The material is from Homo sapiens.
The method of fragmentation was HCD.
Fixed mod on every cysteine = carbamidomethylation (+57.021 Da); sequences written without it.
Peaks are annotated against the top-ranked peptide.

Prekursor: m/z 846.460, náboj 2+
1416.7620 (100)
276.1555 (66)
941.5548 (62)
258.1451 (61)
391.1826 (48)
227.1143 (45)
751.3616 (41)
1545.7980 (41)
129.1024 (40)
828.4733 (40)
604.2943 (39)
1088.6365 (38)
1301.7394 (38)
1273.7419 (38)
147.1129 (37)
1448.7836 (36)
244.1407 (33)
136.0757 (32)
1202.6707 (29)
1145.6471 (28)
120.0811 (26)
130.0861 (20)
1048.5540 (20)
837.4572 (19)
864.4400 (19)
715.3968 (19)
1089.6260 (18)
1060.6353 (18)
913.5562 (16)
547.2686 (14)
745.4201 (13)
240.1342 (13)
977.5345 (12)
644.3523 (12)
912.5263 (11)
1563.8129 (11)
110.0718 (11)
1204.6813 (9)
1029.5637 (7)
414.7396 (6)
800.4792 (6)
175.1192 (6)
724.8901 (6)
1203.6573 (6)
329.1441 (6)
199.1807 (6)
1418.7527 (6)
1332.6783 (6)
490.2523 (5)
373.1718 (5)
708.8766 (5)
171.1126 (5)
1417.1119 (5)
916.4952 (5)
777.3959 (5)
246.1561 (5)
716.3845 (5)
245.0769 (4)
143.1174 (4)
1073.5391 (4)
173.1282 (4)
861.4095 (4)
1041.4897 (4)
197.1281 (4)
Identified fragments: y1 +K at 147.1129, y2 +E at 276.1555, y3 +D at 391.1826, y4 +V at 490.2523, y5 +G at 547.2686, y6 +G at 604.2943, y7 +F at 751.3616, y8 +L at 864.4400, y9 +L at 977.5345, y10 +A at 1048.5540, y14 at 1448.7836, y14^2 at 724.8901, b2 +SR at 244.1407, b6 at 644.3523, b7 +A at 715.3968, b8 +L at 828.4733, b8^2 at 414.7396, b9 +L at 941.5548, b10 +F at 1088.6365, b11 +G at 1145.6471, b12 +G at 1202.6707, b13 +V at 1301.7394, b14 +D at 1416.7620, b14^2 at 708.8766, b15 +E at 1545.7980, y1-18 at 129.1024, y1-17 at 130.0861, y2-18 at 258.1451, y3-18 at 373.1718, y14-17^2 at 716.3845, b2-17 at 227.1143, a8 at 800.4792, a9 at 913.5562, a10 at 1060.6353, a13 at 1273.7419, precursor-18^2 at 837.4572, internal-VA-28 at 143.1174, internal-VA at 171.1126, internal-DE at 245.0769, internal-GGVD at 329.1441, imm. F at 120.0811
Suggested sequence: SRPFGVALLFGGVDEK - confident
Modified residues: none | Elemental formula: C78H122N20O22 | Cleavages seen: 11 of 15 | Protein match: Proteasome subunit alpha type-5 (PSMA5, P28066) | Taxon: Homo sapiens | Observed mass: 1690.905 Da | Stretches of unproven order: S1-R2, P3-V6